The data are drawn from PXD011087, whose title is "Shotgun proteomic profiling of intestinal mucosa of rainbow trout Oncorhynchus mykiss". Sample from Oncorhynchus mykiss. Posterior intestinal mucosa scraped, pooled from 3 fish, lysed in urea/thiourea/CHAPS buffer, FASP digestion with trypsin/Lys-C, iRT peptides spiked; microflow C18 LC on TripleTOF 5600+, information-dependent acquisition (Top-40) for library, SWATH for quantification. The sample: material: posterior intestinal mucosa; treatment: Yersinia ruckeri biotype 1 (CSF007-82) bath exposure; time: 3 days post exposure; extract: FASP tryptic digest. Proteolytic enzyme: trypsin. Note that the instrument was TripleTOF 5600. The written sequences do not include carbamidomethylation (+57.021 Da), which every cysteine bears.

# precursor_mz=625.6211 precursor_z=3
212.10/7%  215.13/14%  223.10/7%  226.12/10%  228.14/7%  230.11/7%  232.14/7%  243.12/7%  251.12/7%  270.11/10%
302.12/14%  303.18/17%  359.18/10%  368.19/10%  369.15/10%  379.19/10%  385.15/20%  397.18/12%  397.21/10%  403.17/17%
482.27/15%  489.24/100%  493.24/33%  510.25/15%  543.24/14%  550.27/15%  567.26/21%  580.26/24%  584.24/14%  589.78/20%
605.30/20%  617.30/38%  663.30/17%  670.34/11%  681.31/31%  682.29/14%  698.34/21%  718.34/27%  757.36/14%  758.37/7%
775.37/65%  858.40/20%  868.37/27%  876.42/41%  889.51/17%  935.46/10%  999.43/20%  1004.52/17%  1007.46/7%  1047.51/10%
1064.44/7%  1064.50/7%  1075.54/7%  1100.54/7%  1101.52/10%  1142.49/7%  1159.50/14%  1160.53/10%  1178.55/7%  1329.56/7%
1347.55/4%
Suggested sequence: GPAGNIGM[+15.9949]PGMTGTQGEAGR
Confidence in the match: possible
Not ruled out: GPAGNIGMPGM[+15.9949]TGTQGEAGR (unlikely); GPAGNIGMP[+15.9949]GMTGTQGEAGR (unlikely)
Peak annotations (first sequence):
212.10/7%(internal TQ-H2O)  215.13/14%(unknown)  223.10/7%(unknown)  226.12/10%(b3)  228.14/7%(unknown)  230.11/7%(internal TQ)  232.14/7%(y2)  243.12/7%(unknown)  251.12/7%(unknown)  270.11/10%(unknown)
302.12/14%(internal GM[+15.9949]P)  303.18/17%(y3)  359.18/10%(unknown)  368.19/10%(unknown)  369.15/10%(unknown)  379.19/10%(y8-H2O²⁺)  385.15/20%(unknown)  397.18/12%(b5)  397.21/10%(unknown)  403.17/17%(unknown)
482.27/15%(unknown)  489.24/100%(y5)  493.24/33%(b6-NH3)  510.25/15%(unknown)  543.24/14%(unknown)  550.27/15%(unknown)  567.26/21%(unknown)  580.26/24%(unknown)  584.24/14%(unknown)  589.78/20%(unknown)
605.30/20%(unknown)  617.30/38%(y6)  663.30/17%(unknown)  670.34/11%(unknown)  681.31/31%(unknown)  682.29/14%(unknown)  698.34/21%(unknown)  718.34/27%(y7)  757.36/14%(y8-H2O)  758.37/7%(unknown)
775.37/65%(y8)  858.40/20%(y9-H2O)  868.37/27%(unknown)  876.42/41%(y9)  889.51/17%(unknown)  935.46/10%(unknown)  999.43/20%(b11)  1004.52/17%(unknown)  1007.46/7%(y10)  1047.51/10%(unknown)
1064.44/7%(unknown)  1064.50/7%(unknown)  1075.54/7%(unknown)  1100.54/7%(unknown)  1101.52/10%(unknown)  1142.49/7%(unknown)  1159.50/14%(unknown)  1160.53/10%(unknown)  1178.55/7%(unknown)  1329.56/7%(unknown)
1347.55/4%(y14-H2O)